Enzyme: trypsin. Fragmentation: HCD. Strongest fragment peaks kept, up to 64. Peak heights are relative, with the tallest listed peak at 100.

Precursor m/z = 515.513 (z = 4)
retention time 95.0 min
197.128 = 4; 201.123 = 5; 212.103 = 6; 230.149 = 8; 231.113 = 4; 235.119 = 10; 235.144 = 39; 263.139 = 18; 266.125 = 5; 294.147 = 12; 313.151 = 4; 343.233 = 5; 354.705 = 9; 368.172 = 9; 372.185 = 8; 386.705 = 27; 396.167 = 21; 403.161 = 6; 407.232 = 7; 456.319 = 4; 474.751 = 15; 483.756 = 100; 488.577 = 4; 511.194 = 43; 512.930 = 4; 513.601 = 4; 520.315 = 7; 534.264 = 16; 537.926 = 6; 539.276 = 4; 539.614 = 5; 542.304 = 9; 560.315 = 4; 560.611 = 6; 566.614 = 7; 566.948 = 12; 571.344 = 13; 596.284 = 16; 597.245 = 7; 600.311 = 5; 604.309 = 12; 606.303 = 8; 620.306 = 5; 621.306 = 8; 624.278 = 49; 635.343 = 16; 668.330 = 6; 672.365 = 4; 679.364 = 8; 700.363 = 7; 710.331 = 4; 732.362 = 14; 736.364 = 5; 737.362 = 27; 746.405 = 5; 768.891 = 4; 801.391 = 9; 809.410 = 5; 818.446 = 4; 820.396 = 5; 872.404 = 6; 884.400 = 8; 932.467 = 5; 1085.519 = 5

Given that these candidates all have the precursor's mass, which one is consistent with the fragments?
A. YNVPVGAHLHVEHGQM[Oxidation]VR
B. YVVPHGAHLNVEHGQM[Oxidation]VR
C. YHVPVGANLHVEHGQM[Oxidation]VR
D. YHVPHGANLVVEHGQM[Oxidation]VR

B, namely YVVPHGAHLNVEHGQM[Oxidation]VR. b and y ions matched: 3 for A, 10 for B, 6 for C and 4 for D.

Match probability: 99%
Matched peaks: [(606.303, "y5"), (372.185, "y6++"), (872.404, "y7"), (1085.519, "y9"), (668.330, "y11++"), (732.362, "y13++"), (488.577, "y13+++"), (534.264, "y14+++"), (566.614, "y15+++"), (263.139, "b2"), (542.304, "y5-CH4SO"), (679.364, "y6-CH4SO"), (700.363, "y13-CH4SO++"), (235.144, "a2"), (566.948, "y15+++ iso1")]